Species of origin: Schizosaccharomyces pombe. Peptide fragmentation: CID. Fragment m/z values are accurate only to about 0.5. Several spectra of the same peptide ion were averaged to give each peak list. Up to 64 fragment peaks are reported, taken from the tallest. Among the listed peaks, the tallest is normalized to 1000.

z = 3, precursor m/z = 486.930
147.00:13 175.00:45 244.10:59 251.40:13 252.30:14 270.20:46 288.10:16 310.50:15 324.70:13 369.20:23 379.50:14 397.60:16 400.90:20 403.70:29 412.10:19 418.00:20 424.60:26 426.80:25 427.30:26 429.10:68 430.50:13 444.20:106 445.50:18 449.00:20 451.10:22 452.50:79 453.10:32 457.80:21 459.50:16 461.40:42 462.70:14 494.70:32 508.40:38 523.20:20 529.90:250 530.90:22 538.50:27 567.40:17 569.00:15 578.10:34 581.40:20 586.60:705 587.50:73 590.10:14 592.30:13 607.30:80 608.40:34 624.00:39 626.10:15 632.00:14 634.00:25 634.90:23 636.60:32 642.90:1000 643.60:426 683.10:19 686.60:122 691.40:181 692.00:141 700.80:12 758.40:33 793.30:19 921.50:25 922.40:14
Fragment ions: 175.00 b_2, 244.10 y_2, 426.80 b_7^2, 444.20 y_4, 461.40 y_7^2, 508.40 b_8^2, 529.90 y_8^2, 586.60 y_9^2, 607.30 y_5, 642.90 y_10^2, 686.60 y_11^2, 921.50 y_7, 922.40 y_7 isotope
Potential peptides:
* SSLLHQWYSLPK: 0.99
PTMs: none
Bonds covered: 8 of 11
Stretches of unproven order: Q6-W7, S9-L10, P11-K12